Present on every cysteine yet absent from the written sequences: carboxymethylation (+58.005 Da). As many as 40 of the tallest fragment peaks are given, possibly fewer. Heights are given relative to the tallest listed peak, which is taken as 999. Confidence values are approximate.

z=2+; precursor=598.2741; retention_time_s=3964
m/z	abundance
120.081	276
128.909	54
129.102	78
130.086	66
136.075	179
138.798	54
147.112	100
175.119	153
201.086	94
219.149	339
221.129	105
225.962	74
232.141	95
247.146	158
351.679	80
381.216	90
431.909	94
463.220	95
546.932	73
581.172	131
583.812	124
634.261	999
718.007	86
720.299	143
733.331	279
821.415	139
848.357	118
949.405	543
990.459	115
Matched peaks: {"y1 +R": 175.119, "y5": 634.261, "y6 +V": 733.331, "y7 +D": 848.357, "y8 +T": 949.405, "b2 +VF": 247.146, "b4 +TD": 463.220, "a2": 219.149, "imm F": 120.081}
Candidate: VFTDVPSNCR (99%)
Modified residues: only the fixed ones
Precursor error: -0.2 ppm
Cleavages seen: 5 of 9
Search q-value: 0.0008
Protein: Calpain-5 (Capn5, O08688)
Protein positions: 487-496
Organism: Mus musculus

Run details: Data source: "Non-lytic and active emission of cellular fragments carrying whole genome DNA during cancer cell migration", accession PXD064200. Source species: Mus musculus. Digested with trypsin. Instrument for these spectra: Orbitrap Fusion.